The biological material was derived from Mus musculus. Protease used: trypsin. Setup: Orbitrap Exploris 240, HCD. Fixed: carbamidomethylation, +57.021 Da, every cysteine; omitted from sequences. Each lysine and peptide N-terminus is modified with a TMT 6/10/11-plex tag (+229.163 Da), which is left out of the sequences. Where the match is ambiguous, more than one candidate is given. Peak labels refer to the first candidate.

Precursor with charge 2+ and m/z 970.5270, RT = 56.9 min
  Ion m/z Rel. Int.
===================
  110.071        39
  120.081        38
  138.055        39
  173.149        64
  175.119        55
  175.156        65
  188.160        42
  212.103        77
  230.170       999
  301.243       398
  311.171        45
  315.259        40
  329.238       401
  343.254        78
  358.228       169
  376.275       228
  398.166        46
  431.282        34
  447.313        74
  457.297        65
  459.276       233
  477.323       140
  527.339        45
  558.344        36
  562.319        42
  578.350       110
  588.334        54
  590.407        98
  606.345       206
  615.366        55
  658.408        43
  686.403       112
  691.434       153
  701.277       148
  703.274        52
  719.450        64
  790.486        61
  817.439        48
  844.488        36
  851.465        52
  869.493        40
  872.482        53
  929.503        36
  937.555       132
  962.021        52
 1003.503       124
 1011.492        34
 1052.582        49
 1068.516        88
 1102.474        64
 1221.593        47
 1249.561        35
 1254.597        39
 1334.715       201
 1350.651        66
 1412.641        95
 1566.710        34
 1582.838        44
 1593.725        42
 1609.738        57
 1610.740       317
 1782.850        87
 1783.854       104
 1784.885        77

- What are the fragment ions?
  376.275 is y1 +K, 477.323 is y2 +T, 590.407 is y3 +I, 719.450 is y4 +E, 790.486 is y5 +A, 937.555 is y6 +F, 1052.582 is y7 +D, 1334.715 is y10 +PNA, 1582.838 is y12 +TF, 358.228 is b1 +Q, 459.276 is b2 +T, 606.345 is b3 +F, 817.439 is b5 +PN, 1003.503 is b7 +AD, 1350.651 is b10 +FAE, 588.334 is b3-18, 431.282 is a2, 578.350 is a3, 962.021 is precursor-17(2+), 398.166 is int(PNAD), 120.081 is imm(F), 230.170 is cleaved tag

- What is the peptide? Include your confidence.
  QTFPNADFAEITK
Confidence in the match: confident

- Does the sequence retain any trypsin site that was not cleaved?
  Missed cleavages: none.